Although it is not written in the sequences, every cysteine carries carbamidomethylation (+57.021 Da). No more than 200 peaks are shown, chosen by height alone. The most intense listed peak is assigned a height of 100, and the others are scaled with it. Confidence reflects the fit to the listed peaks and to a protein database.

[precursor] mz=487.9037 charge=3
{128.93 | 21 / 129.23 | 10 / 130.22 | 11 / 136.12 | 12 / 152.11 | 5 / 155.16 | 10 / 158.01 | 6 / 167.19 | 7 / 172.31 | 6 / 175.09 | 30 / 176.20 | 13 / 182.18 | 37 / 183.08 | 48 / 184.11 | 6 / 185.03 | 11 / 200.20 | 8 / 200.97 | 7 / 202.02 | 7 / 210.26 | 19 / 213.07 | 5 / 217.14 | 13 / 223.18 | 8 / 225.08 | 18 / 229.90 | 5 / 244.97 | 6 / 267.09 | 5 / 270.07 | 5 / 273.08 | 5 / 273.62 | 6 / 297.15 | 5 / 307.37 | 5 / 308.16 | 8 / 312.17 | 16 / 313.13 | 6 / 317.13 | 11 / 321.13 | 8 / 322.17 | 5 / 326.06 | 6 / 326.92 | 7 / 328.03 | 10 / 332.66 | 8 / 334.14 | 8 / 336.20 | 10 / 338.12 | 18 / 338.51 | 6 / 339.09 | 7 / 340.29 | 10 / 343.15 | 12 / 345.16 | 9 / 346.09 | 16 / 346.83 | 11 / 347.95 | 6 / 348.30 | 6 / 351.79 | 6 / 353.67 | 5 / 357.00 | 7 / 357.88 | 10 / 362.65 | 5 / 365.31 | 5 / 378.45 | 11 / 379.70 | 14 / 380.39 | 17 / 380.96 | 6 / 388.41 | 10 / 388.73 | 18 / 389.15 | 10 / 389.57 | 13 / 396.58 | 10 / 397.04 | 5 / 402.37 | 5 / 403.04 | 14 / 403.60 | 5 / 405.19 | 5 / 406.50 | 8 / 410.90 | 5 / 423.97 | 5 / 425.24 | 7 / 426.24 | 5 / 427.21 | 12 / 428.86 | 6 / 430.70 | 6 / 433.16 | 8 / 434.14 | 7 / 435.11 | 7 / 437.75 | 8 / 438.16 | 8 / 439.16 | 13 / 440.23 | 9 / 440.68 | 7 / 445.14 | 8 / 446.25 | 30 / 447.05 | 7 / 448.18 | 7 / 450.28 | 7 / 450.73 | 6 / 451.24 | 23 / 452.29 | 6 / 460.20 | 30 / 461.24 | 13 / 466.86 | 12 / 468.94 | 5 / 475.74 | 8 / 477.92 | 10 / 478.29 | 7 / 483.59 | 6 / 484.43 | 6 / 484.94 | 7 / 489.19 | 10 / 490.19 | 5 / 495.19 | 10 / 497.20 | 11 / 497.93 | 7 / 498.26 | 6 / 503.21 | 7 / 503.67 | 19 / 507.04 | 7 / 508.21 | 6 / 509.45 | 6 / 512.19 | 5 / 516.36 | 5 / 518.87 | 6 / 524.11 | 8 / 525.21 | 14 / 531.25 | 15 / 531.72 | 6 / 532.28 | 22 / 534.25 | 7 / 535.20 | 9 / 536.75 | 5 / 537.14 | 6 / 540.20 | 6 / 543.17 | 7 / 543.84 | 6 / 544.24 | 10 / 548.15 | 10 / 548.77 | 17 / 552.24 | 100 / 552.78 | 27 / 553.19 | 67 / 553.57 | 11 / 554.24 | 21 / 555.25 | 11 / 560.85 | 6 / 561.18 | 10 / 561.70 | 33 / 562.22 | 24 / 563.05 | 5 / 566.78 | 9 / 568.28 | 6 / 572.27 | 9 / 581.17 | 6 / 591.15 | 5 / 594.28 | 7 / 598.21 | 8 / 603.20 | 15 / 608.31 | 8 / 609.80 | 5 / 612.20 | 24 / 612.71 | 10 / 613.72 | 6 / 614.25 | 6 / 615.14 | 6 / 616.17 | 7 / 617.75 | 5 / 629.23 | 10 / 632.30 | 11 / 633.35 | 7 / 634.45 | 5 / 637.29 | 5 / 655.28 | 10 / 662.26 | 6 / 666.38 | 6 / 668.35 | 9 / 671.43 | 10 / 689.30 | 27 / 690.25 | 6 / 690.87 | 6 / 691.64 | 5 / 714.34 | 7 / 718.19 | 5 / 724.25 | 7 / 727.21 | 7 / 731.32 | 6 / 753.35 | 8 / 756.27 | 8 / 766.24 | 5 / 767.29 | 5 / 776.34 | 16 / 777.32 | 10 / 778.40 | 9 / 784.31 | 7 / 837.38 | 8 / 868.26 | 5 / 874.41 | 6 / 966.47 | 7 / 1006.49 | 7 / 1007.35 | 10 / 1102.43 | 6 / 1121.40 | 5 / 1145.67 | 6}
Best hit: QVIDDDSHTLYR
Chance of being right: 99%
Also possible: none found
Calculated monoisotopic mass: 1460.6896 Da
Matched intensity: 19%
Bonds covered: 9 of 11
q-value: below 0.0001
Protein: Arsenite methyltransferase (Tery_1991, Q113T2)
Residues: 320-331
Species: Trichodesmium erythraeum
Precursor neutral mass: 1460.689 Da
Stretches of unproven order: Q1-I3
Peak assignments: 136.12: imm. Y; 175.09: y(1); 338.12: y(2); 388.73: y(6)++; 433.16: y(3)-H2O; 438.16: b(4)-H2O; 439.16: b(4)-NH3; 446.25: y(7)++; 451.24: y(3); 452.29: y(3) isotope; 503.67: y(8)++; 535.20: y(4)-NH3; 552.24: y(4); 561.70: y(9)++; 689.30: y(5); 690.25: y(5) isotope; 776.34: y(6); 777.32: y(6) isotope; 1006.49: y(8); 1121.40: y(9)

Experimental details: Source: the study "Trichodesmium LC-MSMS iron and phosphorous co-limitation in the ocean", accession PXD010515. Sampled organism(s): Trichodesmium erythraeum IMS101. Experimental condition: strain: IMS101. Protease: trypsin. Run on Orbitrap Fusion. Fragment masses are of low resolution, good to about 0.5 m/z.